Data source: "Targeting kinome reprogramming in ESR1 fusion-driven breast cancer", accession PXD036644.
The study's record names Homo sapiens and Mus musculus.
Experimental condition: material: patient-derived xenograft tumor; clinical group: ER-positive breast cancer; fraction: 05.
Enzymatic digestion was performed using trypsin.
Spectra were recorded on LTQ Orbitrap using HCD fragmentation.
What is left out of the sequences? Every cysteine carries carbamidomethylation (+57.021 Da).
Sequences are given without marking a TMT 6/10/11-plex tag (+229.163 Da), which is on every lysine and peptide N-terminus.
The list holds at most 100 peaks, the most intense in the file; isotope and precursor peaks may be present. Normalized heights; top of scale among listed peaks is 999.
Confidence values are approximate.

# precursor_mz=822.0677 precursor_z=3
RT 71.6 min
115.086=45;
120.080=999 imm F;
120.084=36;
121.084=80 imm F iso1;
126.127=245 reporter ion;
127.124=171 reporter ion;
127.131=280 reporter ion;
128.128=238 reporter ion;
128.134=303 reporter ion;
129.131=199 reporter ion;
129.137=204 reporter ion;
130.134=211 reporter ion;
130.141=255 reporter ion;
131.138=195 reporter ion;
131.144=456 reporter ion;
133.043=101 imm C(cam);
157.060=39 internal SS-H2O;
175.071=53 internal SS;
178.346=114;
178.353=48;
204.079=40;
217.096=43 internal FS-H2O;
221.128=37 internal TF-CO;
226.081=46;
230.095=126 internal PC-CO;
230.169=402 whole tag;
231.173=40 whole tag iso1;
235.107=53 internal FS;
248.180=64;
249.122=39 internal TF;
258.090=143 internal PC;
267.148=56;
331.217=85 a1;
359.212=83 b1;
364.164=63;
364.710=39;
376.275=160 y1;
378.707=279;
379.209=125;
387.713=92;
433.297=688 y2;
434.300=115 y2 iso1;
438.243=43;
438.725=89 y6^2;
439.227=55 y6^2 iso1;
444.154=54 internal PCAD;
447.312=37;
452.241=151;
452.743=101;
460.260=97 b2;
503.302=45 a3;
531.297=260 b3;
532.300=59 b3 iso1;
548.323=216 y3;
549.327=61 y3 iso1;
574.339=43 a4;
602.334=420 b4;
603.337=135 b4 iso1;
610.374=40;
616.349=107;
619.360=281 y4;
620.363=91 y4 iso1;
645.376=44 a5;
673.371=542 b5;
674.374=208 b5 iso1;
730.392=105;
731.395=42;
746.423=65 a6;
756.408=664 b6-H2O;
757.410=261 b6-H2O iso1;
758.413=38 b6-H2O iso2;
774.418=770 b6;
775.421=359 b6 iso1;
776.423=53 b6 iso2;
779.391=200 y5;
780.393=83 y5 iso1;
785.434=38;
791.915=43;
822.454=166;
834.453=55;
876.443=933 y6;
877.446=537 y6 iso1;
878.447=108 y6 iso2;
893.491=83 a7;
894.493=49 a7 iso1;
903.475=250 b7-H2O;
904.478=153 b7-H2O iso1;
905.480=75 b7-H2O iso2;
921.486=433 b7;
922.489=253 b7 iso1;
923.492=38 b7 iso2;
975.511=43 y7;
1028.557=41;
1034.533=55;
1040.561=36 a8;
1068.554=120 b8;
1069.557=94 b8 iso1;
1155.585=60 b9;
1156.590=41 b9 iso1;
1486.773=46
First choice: ETAAATFFSSSCVPCADGK (confidence 0.99)
Mass error: -0.1 ppm | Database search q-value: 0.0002 | Species: Mus musculus | Measured neutral mass: 2463.181 Da | Order not fixed by the main ion series: S10-C12